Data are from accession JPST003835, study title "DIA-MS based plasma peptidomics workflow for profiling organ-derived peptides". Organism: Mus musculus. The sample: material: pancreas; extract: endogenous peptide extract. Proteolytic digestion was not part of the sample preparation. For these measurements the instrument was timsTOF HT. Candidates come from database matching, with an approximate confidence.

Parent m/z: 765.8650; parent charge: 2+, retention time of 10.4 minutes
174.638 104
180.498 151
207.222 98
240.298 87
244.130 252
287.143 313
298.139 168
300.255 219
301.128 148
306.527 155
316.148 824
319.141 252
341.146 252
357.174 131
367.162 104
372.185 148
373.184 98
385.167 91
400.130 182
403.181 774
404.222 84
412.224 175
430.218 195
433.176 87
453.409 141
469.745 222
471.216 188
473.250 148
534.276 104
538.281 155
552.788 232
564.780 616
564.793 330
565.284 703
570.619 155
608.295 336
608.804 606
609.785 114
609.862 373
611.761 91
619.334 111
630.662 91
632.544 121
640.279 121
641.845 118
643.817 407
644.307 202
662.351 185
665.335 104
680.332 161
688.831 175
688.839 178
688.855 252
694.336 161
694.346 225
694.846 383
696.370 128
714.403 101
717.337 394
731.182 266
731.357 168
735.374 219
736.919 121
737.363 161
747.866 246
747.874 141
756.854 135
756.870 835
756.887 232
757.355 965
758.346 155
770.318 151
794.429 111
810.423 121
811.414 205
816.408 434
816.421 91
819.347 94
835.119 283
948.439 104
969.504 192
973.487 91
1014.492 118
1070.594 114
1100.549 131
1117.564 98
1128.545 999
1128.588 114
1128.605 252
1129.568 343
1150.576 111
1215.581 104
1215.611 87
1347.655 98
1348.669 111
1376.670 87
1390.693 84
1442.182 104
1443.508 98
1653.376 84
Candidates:
1. (+42.01)-TTASPSQVRQNYH | confident
Modified residues: acetylation on the N-terminus; Calculated mass: 1529.7223 Da; Mass error: -4.5 ppm; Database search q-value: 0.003; Species: Mus musculus; Neutral mass: 1529.715 Da; Order not shown by the fragments: P5-Q7, R9-Q10, Y12-H13
Marked peaks: {"b3-H2O": 298.139, "y2-H2O": 301.128, "b3": 316.148, "y2": 319.141, "internal-TASP": 357.174, "b4-H2O": 385.167, "b4": 403.181, "y3": 433.176, "y9^2": 564.780, "y9^2 13C": 565.284, "y10^2": 608.295, "y11^2": 643.817, "y12^2": 694.336, "y5": 717.337, "p-H2O^2": 756.870, "p-NH3^2": 757.355, "y6": 816.408, "y9": 1128.545, "y10": 1215.581}